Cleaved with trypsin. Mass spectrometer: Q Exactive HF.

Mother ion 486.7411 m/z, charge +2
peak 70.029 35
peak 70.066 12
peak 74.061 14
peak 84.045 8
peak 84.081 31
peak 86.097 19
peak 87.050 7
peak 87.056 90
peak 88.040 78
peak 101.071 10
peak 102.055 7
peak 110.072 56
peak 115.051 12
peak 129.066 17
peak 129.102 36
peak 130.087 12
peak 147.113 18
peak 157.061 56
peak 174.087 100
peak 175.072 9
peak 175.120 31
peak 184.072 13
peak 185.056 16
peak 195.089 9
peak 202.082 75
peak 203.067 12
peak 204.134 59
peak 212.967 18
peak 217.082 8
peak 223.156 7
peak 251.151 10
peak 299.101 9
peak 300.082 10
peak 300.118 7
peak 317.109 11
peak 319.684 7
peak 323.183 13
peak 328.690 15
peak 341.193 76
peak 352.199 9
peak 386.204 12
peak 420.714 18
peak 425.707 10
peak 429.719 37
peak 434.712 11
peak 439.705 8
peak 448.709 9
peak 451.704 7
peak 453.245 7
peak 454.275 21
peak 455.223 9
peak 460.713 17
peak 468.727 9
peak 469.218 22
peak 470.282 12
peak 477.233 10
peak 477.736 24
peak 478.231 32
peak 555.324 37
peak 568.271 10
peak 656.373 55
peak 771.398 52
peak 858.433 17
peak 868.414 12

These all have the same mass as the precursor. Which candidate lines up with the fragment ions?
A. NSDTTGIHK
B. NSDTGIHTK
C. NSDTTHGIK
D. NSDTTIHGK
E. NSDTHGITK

Answer: D
For the b and y ions, the match counts are 11 for A, 10 for B, 11 for C, 13 for D and 10 for E.

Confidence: firm
Labelled peaks: 74.061 (imm T) | 84.081 (imm K-NH3) | 86.097 (imm L/I) | 87.056 (a1) | 88.040 (imm D) | 110.072 (imm H) | 129.102 (y1-H2O) | 130.087 (y1-NH3) | 147.113 (y1) | 174.087 (a2) | 175.072 (internal SD-CO) | 184.072 (b2-H2O) | 185.056 (b2-NH3) | 195.089 (internal HG) | 202.082 (b2) | 203.067 (internal SD) | 204.134 (y2) | 217.082 (internal DT) | 223.156 (internal IH-CO) | 251.151 (internal IH) | 299.101 (b3-H2O) | 300.082 (b3-NH3) | 317.109 (b3) | 319.684 (y6-H2O++) | 323.183 (y3-H2O) | 328.690 (y6++) | 341.193 (y3) | 352.199 (internal TIH) | 386.204 (y7++) | 420.714 (y8-H2O++) | 429.719 (y8++) | 453.245 (internal TTIH) | 454.275 (y4) | 477.736 (p-H2O++) | 478.231 (p-NH3++) | 555.324 (y5) | 656.373 (y6) | 771.398 (y7) | 858.433 (y8)